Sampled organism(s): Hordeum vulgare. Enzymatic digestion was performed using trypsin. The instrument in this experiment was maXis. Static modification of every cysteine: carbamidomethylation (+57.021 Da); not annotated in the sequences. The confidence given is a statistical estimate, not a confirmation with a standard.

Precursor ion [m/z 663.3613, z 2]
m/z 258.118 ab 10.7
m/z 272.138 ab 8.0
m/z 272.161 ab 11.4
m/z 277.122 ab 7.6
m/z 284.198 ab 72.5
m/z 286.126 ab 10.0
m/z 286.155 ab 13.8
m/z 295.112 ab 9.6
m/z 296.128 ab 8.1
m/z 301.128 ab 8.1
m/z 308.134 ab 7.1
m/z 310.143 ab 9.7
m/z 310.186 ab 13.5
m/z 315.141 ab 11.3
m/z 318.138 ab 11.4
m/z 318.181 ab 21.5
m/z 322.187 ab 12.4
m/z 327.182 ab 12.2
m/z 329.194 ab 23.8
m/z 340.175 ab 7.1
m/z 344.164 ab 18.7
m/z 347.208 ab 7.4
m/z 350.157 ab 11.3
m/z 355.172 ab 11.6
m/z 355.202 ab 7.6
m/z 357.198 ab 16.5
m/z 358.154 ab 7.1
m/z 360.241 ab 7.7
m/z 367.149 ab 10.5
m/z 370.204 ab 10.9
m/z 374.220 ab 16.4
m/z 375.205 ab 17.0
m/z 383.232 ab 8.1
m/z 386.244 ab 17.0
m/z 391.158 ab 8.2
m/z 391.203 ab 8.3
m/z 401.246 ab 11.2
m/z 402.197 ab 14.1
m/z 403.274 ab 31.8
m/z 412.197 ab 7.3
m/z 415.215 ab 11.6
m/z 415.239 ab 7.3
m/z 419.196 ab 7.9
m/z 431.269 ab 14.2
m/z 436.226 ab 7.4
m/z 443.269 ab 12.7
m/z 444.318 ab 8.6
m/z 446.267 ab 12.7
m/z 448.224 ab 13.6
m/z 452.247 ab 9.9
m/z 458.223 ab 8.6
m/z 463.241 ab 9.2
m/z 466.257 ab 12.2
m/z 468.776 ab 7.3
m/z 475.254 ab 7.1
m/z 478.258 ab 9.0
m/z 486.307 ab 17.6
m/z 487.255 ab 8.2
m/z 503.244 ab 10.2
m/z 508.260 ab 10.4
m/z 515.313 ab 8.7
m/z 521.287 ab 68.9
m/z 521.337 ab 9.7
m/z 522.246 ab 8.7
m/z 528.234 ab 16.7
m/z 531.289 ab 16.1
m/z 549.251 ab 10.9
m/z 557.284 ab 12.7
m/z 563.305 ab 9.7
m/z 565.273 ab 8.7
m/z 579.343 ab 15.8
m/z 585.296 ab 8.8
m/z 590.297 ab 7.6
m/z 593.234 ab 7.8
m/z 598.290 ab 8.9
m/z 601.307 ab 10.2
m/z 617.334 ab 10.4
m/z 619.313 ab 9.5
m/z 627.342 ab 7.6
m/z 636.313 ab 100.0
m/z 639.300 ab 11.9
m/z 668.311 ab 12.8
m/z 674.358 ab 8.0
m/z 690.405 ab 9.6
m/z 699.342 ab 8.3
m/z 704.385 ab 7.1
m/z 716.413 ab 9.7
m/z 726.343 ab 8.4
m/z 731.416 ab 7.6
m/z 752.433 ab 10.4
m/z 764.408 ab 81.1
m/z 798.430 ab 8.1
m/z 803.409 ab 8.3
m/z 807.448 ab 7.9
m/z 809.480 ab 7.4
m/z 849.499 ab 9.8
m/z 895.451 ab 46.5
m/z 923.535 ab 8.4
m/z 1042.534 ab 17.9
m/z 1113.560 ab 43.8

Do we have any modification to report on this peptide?
No modification to report.

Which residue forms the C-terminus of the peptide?
Arginine [R].

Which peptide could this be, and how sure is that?
LVAFMKDFQAR - confident

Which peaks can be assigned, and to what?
{"b3": 284.198, "y5-17^2+": 310.143, "internal-VAF": 318.181, "internal-AFM": 350.157, "y3": 374.220, "internal-KDF": 391.203, "a4": 403.274, "b4": 431.269, "y7^2+": 448.224, "y4": 521.287, "y9^2+": 557.284, "y5": 636.313, "b6": 690.405, "y6": 764.408, "y7": 895.451, "y8": 1042.534, "y9": 1113.560}

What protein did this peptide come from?
Phosphoserine aminotransferase (LOC123449487, A0A8I6Y9K9), residues 411 to 421.